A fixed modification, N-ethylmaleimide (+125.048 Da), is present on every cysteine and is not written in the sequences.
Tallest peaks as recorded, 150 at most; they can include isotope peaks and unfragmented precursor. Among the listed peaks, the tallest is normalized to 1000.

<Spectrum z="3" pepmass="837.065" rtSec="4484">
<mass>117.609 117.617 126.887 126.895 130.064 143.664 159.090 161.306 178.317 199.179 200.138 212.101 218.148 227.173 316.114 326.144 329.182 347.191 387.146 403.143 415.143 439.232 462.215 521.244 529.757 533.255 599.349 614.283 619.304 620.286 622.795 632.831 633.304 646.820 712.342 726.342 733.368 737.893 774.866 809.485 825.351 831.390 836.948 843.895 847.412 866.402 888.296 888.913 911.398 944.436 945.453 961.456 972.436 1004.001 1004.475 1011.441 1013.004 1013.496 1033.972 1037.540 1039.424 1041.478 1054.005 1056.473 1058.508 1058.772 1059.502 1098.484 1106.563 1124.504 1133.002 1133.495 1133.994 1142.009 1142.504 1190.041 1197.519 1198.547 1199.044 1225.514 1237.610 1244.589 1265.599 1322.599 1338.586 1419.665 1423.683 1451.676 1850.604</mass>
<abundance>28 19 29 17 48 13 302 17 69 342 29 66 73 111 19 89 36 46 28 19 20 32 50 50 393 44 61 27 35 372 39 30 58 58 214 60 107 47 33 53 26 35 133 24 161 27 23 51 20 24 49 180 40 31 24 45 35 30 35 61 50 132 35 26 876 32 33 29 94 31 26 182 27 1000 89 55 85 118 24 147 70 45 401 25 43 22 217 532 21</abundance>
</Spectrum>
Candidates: {"LISERPLCCWPNNISADEAK": "99%"}
Mods: only the fixed ones | Formula: C109H169N29O35S2 | Calculated monoisotopic mass: 2508.1777 Da | Share of listed intensity explained: 80% | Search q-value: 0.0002 | Precursor neutral mass: 2508.173 Da | Stretches of unproven order: P6-L7, A19-K20
Ion assignments:
y2 218.148
y3 347.191
y4 462.215
y5 533.255
y6 620.286
y7 733.368
y8 847.412
y9 961.456
y10 1058.508
y10²⁺ 529.757
y11 1244.589
y11²⁺ 622.795
y16²⁺ 1033.972
y17²⁺ 1098.484
y18²⁺ 1142.009
y19²⁺ 1198.547
b2 227.173
b5 599.349
b7 809.485
b8 1037.540
b9 1265.599
b9²⁺ 633.304
b10 1451.676
b10²⁺ 726.342
b11²⁺ 774.866
b13²⁺ 888.913
b14²⁺ 945.453
y2-H2O 200.138
y3-H2O 329.182
y9-NH3 944.436
y10-NH3 1041.478
y10-NH3²⁺ 521.244
y11-NH3²⁺ 614.283
y18-H2O²⁺ 1133.002
y18-NH3²⁺ 1133.495
y19-NH3²⁺ 1190.041
a2 199.179
a9 1237.610
a10 1423.683
precursor-NH3³⁺ 831.390
int. PN 212.101
int. ADE 316.114
int. PNN 326.144
int. CW-CO 387.146
int. SADE 403.143
int. CW 415.143
immonium W 159.090
y18-NH3²⁺ isotope 1133.994
y18²⁺ isotope 1142.504
y19²⁺ isotope 1199.044

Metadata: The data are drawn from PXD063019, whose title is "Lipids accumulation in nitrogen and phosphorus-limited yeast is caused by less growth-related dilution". The study's record names Yarrowia lipolytica and Rhodotorula toruloides. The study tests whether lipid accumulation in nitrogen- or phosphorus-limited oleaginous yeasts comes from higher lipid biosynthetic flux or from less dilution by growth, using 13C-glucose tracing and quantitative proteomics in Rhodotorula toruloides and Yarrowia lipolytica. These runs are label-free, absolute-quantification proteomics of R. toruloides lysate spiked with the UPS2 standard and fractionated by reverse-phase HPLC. Sample details: strain: IFO0880; material: cells; method: label-free data-dependent acquisition, Orbitrap Fusion Lumos. Digested with trypsin. MS/MS fragmentation: HCD.